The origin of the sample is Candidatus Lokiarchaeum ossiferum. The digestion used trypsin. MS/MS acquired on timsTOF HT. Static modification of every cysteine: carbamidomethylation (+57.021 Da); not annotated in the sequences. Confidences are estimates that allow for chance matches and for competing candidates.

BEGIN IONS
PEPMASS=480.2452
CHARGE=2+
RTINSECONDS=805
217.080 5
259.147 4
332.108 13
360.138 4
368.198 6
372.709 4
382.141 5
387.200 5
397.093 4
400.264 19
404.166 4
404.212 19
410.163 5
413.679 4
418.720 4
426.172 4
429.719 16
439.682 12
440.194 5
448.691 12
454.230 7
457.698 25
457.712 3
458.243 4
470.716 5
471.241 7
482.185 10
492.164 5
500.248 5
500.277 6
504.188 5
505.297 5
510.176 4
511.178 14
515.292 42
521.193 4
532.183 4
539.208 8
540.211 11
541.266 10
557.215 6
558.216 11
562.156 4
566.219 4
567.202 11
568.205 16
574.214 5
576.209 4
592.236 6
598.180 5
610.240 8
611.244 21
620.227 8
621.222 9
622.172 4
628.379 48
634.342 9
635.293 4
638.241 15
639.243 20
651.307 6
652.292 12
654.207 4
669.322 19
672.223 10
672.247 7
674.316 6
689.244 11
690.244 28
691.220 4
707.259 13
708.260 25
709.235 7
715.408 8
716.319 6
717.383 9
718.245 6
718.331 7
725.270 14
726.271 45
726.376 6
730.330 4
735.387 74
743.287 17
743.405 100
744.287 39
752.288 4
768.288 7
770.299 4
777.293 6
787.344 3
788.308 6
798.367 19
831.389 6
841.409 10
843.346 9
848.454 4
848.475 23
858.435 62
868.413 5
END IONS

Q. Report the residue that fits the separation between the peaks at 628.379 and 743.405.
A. Subtraction gives 115.026, which matches the residue mass of aspartate (D) (115.027).

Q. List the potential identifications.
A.
  TDDLDRPK (99%)

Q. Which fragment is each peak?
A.
mz,ion
217.080,b2
332.108,b3
400.264,y3
429.719,y7^2
471.241,parent-H2O^2
500.248,int(DLDR)
515.292,y4
628.379,y5
716.319,b6
726.376,y6-NH3
743.405,y6
841.409,y7-NH3
858.435,y7